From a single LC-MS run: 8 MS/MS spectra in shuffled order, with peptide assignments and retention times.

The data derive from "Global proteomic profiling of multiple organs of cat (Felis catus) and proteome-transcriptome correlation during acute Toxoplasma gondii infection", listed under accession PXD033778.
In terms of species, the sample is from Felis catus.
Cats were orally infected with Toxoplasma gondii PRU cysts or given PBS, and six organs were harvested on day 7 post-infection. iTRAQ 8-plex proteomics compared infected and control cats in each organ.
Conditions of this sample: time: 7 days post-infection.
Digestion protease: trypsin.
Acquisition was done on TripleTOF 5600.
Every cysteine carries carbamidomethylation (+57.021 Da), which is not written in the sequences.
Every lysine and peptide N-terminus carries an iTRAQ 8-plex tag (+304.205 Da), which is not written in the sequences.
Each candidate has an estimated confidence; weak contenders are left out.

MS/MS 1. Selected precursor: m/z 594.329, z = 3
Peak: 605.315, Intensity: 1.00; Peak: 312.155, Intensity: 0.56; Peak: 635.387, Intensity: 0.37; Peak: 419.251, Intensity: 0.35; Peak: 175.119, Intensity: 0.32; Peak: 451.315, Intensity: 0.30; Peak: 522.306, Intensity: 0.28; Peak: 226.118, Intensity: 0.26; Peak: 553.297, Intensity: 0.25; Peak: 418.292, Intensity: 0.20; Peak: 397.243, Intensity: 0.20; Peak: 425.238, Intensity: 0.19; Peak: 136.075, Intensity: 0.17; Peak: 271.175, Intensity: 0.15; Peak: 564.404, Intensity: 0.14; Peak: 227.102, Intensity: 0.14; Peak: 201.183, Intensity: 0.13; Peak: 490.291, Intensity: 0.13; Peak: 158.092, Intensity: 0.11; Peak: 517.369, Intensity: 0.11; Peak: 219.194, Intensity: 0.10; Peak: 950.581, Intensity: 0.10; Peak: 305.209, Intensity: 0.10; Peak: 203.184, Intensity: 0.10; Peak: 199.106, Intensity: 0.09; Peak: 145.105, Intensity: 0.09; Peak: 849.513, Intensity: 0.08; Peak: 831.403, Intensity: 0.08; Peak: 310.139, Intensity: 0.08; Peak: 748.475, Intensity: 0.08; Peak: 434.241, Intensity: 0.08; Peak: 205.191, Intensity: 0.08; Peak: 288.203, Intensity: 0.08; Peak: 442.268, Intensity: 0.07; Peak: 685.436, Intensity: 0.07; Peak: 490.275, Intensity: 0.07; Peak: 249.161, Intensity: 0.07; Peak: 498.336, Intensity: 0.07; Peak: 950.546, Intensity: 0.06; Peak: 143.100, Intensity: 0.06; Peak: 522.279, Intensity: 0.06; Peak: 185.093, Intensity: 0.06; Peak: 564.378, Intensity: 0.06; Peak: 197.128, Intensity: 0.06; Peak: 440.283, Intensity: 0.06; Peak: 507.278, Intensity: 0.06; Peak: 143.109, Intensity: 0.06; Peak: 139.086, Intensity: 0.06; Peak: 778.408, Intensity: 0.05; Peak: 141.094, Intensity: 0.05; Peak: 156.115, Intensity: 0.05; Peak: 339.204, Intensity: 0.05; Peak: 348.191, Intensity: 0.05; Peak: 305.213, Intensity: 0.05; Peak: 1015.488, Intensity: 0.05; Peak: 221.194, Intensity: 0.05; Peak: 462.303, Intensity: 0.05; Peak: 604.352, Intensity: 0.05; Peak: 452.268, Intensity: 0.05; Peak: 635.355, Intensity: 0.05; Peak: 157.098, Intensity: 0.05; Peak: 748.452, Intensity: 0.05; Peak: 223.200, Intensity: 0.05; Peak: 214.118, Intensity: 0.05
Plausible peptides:
#1 NADPETTLLAYLR - 99%
Explained peaks:
136.075	Y immonium
158.092	y1-NH3
175.119	y1
199.106	internal PE-CO
227.102	internal PE
271.175	y2-NH3
288.203	y2
305.213	whole tag
348.191	internal LAY
419.251	b1
434.241	y3-NH3
462.303	a2
490.291	b2
522.306	y4
605.315	b3
635.387	y5
748.475	y6
831.403	b5
849.513	y7
950.581	y8
1015.488	b7-H2O
Eluted at 47.5 min

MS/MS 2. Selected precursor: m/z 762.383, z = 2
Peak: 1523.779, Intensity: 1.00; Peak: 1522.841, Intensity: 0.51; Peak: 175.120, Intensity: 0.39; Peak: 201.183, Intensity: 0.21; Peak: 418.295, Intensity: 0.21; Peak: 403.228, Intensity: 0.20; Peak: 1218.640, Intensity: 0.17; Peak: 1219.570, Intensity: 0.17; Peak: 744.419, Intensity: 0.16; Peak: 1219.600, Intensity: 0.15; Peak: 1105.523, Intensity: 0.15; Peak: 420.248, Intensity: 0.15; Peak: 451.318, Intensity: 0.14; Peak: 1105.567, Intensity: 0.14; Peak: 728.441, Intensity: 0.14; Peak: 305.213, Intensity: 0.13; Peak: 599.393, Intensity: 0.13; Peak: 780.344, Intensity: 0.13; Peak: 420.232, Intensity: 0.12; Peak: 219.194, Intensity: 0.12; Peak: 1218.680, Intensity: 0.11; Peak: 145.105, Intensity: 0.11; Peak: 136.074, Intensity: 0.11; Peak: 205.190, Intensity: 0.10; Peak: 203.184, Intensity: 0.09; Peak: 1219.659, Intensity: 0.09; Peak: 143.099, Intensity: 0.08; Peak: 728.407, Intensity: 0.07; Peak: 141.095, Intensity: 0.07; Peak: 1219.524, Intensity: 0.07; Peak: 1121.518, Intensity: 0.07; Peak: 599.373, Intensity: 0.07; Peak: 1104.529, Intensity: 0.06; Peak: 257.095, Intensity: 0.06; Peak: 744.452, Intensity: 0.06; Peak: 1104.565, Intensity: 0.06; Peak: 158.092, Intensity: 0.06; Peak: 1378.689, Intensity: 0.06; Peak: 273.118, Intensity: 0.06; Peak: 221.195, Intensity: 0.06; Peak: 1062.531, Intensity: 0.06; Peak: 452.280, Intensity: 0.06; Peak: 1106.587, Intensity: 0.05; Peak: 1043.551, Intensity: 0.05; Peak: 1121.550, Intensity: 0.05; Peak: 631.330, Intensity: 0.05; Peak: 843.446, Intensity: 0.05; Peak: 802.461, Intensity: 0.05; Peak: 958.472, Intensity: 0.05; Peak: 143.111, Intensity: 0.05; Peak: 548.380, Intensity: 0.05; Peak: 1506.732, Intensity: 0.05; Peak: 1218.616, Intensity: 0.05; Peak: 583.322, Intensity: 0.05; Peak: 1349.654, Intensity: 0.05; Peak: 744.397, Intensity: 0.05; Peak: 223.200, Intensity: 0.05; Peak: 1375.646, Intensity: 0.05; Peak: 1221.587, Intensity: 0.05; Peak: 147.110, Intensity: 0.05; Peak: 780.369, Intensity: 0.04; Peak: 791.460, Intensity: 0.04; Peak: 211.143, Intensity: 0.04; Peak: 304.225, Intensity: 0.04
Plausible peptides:
#1 DMNDILDLDR - 99%
Explained peaks:
158.092	y1-NH3
175.120	y1
273.118	y2-NH3
305.213	whole tag
403.228	y3
420.232	b1
631.330	y5
744.419	y6
780.344	b4
1104.529	y9
1121.550	b7
1349.654	b9
Eluted at 38.0 min

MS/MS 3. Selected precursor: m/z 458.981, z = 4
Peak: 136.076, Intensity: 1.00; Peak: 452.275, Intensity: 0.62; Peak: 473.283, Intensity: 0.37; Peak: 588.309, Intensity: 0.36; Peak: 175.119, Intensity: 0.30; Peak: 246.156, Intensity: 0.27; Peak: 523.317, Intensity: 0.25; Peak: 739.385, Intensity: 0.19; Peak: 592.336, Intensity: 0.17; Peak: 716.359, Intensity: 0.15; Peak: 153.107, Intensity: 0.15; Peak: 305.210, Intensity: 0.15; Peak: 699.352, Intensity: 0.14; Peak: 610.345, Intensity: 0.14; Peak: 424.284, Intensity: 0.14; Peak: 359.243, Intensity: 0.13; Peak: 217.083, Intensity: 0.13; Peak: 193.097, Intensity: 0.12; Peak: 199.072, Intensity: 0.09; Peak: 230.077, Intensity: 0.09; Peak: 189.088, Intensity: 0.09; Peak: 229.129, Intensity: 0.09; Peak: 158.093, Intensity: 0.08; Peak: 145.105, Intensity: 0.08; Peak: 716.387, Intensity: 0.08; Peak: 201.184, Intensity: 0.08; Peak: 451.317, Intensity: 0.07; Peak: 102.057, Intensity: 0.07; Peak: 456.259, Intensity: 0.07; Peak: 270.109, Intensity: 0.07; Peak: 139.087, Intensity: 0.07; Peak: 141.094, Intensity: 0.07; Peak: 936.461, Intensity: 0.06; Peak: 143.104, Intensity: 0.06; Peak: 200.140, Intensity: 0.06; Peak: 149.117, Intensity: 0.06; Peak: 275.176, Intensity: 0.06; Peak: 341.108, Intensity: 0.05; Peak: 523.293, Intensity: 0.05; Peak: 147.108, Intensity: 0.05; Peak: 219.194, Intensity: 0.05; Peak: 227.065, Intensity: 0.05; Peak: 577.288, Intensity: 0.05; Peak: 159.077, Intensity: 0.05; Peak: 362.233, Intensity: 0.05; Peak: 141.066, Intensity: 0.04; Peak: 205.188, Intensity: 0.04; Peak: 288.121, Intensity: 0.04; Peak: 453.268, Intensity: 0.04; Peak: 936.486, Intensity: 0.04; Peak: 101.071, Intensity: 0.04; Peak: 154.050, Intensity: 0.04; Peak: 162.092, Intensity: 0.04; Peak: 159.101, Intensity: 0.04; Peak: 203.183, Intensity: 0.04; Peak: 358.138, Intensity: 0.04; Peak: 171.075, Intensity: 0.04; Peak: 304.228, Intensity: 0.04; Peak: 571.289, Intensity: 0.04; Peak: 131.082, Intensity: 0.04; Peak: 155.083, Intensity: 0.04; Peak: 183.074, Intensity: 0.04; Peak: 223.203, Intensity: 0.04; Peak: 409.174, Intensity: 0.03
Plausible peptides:
#1 FASEASGYQDNIAR - 99%
Explained peaks:
101.071	Q immonium
131.082	internal AS-CO
136.076	Y immonium
141.066	internal AS-H2O
158.093	y1-NH3
159.077	internal AS
175.119	y1
189.088	internal SE-CO
199.072	internal SE-H2O
217.083	internal SE
229.129	y2-NH3
230.077	internal DN
246.156	y2
270.109	internal ASE-H2O
288.121	internal ASE
305.210	whole tag
358.138	internal QDN
359.243	y3
424.284	a1
452.275	b1
456.259	y4-NH3
473.283	y4
523.317	b2
571.289	y5-NH3
588.309	y5
592.336	b3-H2O
610.345	b3
699.352	y6-NH3
716.359	y6
739.385	b4
936.461	y8
Eluted at 27.2 min

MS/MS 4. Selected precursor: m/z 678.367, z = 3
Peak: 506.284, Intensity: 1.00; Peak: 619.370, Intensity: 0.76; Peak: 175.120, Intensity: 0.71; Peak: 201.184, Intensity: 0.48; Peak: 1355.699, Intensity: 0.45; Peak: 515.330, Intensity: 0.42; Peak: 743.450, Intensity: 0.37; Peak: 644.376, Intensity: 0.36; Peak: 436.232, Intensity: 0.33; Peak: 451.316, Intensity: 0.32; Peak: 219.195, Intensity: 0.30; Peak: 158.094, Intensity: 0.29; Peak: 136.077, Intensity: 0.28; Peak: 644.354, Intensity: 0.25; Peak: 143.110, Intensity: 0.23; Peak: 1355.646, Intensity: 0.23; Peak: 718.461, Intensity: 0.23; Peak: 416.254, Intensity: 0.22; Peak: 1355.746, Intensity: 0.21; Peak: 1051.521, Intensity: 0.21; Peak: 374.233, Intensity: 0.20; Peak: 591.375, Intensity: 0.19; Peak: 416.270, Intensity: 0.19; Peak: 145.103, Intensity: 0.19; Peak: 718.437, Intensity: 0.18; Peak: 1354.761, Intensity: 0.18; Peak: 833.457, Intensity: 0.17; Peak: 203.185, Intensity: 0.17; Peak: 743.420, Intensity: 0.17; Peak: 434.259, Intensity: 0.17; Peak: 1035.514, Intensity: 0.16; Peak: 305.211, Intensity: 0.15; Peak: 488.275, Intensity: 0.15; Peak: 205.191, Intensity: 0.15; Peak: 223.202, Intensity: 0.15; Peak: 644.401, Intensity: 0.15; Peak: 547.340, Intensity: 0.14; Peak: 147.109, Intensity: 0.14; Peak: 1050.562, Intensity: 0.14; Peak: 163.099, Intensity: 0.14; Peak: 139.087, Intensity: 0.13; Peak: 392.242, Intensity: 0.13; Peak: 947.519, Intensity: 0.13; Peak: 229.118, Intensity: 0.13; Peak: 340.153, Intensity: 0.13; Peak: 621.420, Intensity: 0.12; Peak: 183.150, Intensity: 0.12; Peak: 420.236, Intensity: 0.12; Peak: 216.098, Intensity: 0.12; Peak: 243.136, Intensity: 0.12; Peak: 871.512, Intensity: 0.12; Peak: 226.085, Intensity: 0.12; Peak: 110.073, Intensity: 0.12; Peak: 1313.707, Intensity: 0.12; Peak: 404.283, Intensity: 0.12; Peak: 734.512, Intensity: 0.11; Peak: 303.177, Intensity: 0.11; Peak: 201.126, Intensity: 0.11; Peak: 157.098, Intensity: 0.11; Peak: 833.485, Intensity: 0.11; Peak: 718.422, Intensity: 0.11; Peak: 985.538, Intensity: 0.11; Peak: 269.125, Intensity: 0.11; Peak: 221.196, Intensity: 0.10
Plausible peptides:
#1 SNLVDNTNQVEVLQR - 99%
Explained peaks:
158.094	y1-NH3
175.120	y1
303.177	y2
305.211	whole tag
392.242	b1
416.254	y3
488.275	b2-H2O
506.284	b2
515.330	y4
591.375	a3
619.370	b3
644.376	y5
718.437	b4
743.450	y6
833.457	b5
871.512	y7
947.519	b6
985.538	y8
Eluted at 28.7 min

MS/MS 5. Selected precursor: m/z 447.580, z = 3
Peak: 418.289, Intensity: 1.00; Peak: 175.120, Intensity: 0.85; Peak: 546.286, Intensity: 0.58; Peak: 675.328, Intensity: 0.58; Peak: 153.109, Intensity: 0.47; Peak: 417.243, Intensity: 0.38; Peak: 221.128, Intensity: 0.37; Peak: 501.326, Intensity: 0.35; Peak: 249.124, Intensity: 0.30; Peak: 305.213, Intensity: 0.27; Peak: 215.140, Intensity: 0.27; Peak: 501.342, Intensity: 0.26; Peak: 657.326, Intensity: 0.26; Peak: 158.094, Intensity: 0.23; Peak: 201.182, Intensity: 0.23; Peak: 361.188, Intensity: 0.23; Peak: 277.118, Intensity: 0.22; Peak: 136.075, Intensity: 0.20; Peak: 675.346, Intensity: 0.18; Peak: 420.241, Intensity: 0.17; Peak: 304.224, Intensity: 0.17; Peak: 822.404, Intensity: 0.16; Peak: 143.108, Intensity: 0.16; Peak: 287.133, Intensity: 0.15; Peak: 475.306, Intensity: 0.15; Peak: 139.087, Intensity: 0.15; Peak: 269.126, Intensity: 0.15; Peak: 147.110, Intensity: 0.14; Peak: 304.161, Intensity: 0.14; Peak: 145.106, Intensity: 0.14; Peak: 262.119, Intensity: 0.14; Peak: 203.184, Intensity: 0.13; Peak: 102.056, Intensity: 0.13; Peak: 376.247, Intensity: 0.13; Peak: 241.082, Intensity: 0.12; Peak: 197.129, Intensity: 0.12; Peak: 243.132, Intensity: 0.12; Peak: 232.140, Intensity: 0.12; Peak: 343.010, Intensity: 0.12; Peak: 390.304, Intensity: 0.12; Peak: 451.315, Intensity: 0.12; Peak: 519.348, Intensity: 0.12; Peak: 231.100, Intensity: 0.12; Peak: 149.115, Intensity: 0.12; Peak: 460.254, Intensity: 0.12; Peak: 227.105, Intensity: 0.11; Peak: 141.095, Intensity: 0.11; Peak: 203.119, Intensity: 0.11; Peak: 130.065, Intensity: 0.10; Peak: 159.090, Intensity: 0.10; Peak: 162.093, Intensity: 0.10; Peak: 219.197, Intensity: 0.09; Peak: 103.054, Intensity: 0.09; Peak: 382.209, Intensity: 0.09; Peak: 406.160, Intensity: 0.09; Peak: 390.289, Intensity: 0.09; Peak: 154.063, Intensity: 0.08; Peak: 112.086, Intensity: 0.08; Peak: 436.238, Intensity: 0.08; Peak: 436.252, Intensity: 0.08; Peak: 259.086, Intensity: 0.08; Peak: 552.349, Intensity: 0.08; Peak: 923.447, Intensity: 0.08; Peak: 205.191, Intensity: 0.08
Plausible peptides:
#1 LTFEELER - 99%
Explained peaks:
102.056	E immonium
112.086	R-NH3 immonium
158.094	y1-NH3
175.120	y1
215.140	internal EL-CO
221.128	internal TF-CO
243.132	internal EL
249.124	internal TF
277.118	internal FE
287.133	y2-NH3
304.161	y2
305.213	whole tag
390.304	a1
406.160	internal FEE
417.243	y3
418.289	b1
501.326	b2-H2O
519.348	b2
546.286	y4
657.326	y5-H2O
675.328	y5
822.404	y6
923.447	y7
Eluted at 33.0 min

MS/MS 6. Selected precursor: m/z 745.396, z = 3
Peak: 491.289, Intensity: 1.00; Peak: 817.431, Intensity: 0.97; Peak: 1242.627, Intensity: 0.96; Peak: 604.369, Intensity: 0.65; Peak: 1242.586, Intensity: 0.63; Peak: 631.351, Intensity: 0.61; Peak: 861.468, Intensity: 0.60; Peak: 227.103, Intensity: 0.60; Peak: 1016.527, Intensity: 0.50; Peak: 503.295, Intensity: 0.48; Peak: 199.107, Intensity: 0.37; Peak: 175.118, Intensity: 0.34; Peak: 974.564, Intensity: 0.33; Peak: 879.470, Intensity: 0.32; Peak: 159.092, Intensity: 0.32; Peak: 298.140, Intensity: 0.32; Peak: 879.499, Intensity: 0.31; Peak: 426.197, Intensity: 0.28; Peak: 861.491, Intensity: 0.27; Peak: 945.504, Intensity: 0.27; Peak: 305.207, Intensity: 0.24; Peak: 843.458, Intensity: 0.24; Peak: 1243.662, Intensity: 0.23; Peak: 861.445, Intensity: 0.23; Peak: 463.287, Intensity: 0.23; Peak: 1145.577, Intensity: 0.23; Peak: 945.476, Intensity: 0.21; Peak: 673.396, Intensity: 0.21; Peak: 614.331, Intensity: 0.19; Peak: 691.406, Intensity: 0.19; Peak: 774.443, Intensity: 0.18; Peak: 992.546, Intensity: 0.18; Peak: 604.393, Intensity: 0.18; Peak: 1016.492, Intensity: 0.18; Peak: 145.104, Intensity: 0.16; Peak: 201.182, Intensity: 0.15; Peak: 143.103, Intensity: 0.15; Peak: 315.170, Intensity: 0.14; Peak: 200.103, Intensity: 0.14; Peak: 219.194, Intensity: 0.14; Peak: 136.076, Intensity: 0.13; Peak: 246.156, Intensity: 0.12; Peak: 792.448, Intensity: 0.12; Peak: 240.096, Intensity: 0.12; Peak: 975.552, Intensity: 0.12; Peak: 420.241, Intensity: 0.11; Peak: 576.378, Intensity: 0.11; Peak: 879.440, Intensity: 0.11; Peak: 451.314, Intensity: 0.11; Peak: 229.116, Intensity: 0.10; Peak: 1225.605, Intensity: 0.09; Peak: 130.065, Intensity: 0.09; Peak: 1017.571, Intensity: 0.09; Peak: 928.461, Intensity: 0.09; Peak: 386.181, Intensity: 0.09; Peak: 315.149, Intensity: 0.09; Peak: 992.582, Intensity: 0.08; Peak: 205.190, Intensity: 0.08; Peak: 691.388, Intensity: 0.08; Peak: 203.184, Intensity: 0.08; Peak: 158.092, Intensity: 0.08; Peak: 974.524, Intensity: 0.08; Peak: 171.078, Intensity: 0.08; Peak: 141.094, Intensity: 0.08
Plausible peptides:
#1 WLSTSIPEAQWQGSLAR - 99%
Explained peaks:
158.092	y1-NH3
159.092	W immonium
175.118	y1
199.107	internal PE-CO
200.103	internal AQ
227.103	internal PE
246.156	y2
298.140	internal PEA
386.181	internal AQW
426.197	internal PEAQ
491.289	b1
503.295	y5
576.378	a2
604.369	b2
614.331	y6-NH3
631.351	y6
673.396	b3-H2O
691.406	b3
774.443	b4-H2O
792.448	b4
817.431	y7
861.468	b5-H2O
879.499	b5
928.461	y8-NH3
945.504	y8
974.564	b6-H2O
992.582	b6
1016.527	y9
1145.577	y10
1225.605	y11-NH3
1242.627	y11
Eluted at 44.6 min

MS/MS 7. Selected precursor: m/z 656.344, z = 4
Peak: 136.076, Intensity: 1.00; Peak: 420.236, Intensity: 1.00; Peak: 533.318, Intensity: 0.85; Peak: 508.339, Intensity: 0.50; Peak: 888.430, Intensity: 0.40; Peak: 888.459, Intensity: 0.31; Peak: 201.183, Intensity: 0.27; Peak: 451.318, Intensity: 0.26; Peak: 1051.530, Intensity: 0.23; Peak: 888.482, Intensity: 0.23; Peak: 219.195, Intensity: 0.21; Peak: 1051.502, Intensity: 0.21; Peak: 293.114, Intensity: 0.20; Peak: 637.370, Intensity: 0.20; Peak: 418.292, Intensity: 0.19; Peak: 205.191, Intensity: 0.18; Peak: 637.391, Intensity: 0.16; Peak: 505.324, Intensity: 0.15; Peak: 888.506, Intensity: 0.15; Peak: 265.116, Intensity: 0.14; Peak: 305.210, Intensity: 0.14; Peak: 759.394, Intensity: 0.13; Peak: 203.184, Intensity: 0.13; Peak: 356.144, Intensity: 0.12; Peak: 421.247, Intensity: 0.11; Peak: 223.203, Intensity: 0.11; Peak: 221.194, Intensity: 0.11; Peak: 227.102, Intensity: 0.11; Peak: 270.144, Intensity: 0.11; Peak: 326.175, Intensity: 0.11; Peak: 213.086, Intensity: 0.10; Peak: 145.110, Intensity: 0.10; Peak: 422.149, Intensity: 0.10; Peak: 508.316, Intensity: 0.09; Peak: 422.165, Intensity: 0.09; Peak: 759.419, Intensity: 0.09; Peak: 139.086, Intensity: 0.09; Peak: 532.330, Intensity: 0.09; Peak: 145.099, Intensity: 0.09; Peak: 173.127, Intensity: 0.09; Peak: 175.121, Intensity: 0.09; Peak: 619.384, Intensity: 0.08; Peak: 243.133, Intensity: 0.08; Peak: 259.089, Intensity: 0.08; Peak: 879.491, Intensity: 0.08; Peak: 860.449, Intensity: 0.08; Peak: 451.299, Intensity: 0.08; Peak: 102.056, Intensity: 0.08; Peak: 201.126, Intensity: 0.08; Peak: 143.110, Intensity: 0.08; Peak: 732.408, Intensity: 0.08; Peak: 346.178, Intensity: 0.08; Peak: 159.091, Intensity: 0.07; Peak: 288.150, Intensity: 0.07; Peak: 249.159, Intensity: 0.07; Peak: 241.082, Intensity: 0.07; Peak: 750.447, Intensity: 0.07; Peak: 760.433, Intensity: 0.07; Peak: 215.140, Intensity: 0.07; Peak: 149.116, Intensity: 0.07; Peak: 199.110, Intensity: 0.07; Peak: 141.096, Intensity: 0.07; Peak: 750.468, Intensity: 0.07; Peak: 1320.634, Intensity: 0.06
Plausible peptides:
#1 DLPEEYLSSIYEEIEGK - 99%
Explained peaks:
102.056	E immonium
136.076	Y immonium
215.140	internal EI-CO
227.102	internal PE
243.133	internal EI
265.116	internal EY-CO
293.114	internal EY
305.210	whole tag
356.144	internal PEE
420.236	b1
451.318	y1
505.324	a2
508.339	y2
533.318	b2
637.391	y3
750.468	y4
759.419	b4
888.459	b5
1051.530	b6
Eluted at 52.9 min

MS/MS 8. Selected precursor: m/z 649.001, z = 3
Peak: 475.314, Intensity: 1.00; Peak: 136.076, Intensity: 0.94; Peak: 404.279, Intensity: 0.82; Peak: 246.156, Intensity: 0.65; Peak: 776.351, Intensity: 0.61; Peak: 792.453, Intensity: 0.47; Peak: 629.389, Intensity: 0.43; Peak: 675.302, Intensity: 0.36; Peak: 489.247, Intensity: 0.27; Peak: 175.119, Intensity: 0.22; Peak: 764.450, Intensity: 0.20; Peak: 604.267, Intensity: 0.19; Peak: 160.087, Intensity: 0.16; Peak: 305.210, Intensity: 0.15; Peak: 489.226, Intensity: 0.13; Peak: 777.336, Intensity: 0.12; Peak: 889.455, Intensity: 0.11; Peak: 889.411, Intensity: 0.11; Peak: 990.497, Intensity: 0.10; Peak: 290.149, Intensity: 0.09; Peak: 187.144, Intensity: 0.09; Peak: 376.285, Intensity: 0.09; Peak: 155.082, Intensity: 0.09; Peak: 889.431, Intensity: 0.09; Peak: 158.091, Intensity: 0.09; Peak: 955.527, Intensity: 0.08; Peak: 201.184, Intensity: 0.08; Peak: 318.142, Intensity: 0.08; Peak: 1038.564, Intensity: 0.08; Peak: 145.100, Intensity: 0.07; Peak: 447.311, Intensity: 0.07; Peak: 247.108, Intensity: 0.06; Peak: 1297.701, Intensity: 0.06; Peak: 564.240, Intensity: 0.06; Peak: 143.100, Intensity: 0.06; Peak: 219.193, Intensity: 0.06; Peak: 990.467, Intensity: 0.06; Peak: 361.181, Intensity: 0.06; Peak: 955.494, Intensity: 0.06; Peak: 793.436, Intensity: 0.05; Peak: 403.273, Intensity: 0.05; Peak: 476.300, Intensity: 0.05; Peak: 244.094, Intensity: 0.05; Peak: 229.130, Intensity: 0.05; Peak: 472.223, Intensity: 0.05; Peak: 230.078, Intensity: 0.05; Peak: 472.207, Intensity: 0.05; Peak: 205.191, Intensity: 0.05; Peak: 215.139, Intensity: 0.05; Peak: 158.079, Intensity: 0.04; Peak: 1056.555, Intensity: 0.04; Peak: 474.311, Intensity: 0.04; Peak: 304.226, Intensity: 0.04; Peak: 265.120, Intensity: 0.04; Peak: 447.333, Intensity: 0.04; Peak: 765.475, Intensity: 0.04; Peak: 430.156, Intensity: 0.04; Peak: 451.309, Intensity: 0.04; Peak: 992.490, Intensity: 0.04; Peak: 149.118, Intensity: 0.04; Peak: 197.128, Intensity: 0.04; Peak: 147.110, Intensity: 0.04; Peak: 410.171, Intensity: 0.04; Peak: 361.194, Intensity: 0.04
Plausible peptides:
#1 VAPGYYTLTADQDAR - 99%
Explained peaks:
136.076	Y immonium
155.082	internal PG
158.091	y1-NH3
175.119	y1
187.144	internal TL-CO
197.128	internal TL-H2O
215.139	internal TL
229.130	y2-NH3
244.094	internal DQ
246.156	y2
247.108	internal YT-H2O
265.120	internal YT
305.210	whole tag
318.142	internal PGY
361.181	y3
376.285	a1
404.279	b1
430.156	internal ADQD
472.207	y4-NH3
475.314	b2
489.247	y4
604.267	y5
629.389	b4
675.302	y6
776.351	y7
792.453	b5
889.431	y8
955.527	b6
990.497	y9
1038.564	b7-H2O
1056.555	b7
Eluted at 29.2 min